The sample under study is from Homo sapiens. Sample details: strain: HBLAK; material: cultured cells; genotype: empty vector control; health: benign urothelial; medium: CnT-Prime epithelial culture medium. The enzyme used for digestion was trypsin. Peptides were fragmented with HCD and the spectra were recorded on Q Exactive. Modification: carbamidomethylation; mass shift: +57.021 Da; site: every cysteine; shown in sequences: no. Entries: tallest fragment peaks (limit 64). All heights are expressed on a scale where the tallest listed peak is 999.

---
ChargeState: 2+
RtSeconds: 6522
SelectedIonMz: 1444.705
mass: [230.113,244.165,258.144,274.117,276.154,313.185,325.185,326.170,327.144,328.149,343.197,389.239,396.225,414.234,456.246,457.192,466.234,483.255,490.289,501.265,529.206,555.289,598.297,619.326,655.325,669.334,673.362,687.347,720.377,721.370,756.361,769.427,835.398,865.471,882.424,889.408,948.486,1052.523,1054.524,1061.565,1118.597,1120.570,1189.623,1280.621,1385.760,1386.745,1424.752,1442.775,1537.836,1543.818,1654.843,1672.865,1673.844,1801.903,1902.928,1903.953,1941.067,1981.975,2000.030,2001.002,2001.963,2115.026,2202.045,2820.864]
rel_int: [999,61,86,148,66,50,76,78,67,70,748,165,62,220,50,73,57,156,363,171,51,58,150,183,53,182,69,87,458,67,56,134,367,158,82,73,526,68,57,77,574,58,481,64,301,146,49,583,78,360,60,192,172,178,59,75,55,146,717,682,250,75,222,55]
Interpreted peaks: 276.154 = y2; 389.239 = y3; 490.289 = y4; 619.326 = y5; 720.377 = y6; 835.398 = y7; 948.486 = y8; 1061.565 = y9; 1118.597 = y10; 1189.623 = y11; 1385.760 = y13; 1442.775 = y14; 1543.818 = y15; 1672.865 = y16; 1801.903 = y17; 1902.928 = y18; 2000.030 = y19; 2115.026 = y20; 2202.045 = y21; 230.113 = b2; 343.197 = b3; 414.234 = b4; 501.265 = b5; 687.347 = b6; 889.408 = b8; 258.144 = y2-H2O; 1424.752 = y14-H2O; 1654.843 = y16-H2O; 1981.975 = y19-H2O; 325.185 = b3-H2O; 326.170 = b3-NH3; 396.225 = b4-H2O; 483.255 = b5-H2O; 669.334 = b6-H2O; 756.361 = b7-H2O; 274.117 = internal SW; 313.185 = internal QLA; 328.149 = internal PTE; 457.192 = internal PTEE
Possible identities:
1) TQLASWSDPTEETGPVAGILDTETLEK 0.99
Modified residues: none
Bond coverage: 23 of 26
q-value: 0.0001
Protein: Plectin (PLEC, Q15149)
Protein positions: 4402-4428
Taxon: Homo sapiens
Measured neutral mass: 2887.395 Da